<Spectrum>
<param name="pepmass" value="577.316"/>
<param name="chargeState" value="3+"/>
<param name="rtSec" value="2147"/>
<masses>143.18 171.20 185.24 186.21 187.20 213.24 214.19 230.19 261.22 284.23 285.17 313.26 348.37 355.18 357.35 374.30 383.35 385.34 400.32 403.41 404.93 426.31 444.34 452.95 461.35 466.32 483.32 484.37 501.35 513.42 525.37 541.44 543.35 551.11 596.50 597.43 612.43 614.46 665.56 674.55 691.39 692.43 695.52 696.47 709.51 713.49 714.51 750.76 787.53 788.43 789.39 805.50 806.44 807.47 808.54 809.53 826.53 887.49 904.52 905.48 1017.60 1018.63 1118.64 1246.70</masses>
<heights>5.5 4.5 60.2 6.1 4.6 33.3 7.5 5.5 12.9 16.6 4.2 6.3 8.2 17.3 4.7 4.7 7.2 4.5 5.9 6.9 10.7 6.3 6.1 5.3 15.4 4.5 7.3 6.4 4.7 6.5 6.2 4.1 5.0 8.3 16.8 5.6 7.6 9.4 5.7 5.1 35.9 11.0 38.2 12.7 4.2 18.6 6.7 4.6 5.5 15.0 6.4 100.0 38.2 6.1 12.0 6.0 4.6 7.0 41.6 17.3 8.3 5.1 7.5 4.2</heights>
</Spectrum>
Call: VIAVTGATLVNDDSLNK 0.99
Modifications: none; Elemental formula: C74H128N20O27; Calculated mass: 1728.9258 Da; Intensity explained: 78%; Backbone bonds with an ion: 13 of 16; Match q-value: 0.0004; Protein match: SLH domain-containing protein (Ccel_3398, B8I1Q1); Protein positions: 587-603; Species: Ruminiclostridium cellulolyticum; Precursor neutral mass: 1728.926 Da
Assignments: y2 261.22; y3 374.30; y4 461.35; y6 691.39; y7 805.50; y7(2+) 403.41; y8 904.52; y8(2+) 452.95; y9 1017.60; y10 1118.64; y12 1246.70; y13(2+) 674.55; b2 213.24; b3 284.23; b4 383.35; b6 541.44; b7 612.43; b8 713.49; b9 826.53; y7-17 788.43; y8-17 887.49; y10-18(2+) 551.11; b5-18 466.32; b8-18 695.52; b8-18(2+) 348.37; b9-18 808.54; b9-18(2+) 404.93; a2 185.24; a6 513.42; y6+i 692.43; b8-18+i 696.47; b8+i 714.51; y7-17+i 789.39; y7+i 806.44; b9-18+i 809.53; y8+i 905.48; y9+i 1018.63

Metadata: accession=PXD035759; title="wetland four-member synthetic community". Sample conditions: organism: Ruminiclostridium cellulolyticum + Desulfovibrio vulgaris + Methanospirillum hungatei + Methanosaeta concilii; strain: H10 + Hildenborough + JF-1 + GP6; material: cells (quad-culture cell pellet); medium: modified VM medium with 10 g/L cellulose. Protease for the digest: trypsin. Spectra were recorded on LTQ Orbitrap Elite using HCD fragmentation. Fragment tolerance: 0.5 m/z.